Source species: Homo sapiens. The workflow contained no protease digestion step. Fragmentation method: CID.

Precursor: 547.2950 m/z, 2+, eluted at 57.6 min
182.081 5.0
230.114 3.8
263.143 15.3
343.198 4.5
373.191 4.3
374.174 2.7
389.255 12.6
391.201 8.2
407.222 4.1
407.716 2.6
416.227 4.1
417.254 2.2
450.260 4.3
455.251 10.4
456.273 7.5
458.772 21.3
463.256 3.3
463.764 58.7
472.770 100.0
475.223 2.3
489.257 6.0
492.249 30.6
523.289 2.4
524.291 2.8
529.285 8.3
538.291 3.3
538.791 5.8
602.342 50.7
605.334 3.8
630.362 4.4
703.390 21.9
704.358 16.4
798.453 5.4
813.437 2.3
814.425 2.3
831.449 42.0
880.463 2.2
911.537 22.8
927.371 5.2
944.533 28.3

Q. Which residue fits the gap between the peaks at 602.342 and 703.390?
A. gap=101.048; residue=threonine (T); residue mass=101.048

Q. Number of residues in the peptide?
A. The peptide is 9 residues long.

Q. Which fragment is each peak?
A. 263.143: y2 +LM; 391.201: y3 +Q; 492.249: y4 +T; 605.334: y5 +L; 880.463: y7 +QF; 489.257: b4; 602.342: b5 +L; 703.390: b6 +T; 831.449: b7 +Q; 416.227: b7^2; 944.533: b8 +L; 472.770: b8^2; 373.191: y3-H2O; 374.174: y3-NH3; 475.223: y4-NH3; 813.437: b7-H2O; 814.425: b7-NH3; 407.222: b7-H2O^2; 407.716: b7-NH3^2; 463.764: b8-H2O^2; 538.291: parent-H2O^2; 230.114: int(TQ); 343.198: int(LTQ)

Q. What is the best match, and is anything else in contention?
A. GRQFLTQLM
Match probability: 0.99

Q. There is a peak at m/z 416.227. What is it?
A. The ion b7^2 gives the peak at m/z 416.227; it corresponds to the first 7 residues (GRQFLTQ), charge 2+.

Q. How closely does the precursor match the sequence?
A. theoretical_mz=547.2948; error=+0.4 ppm.

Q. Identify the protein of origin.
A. Splicing factor 3A subunit 1 (SF3A1, Q15459), residues 178 to 186.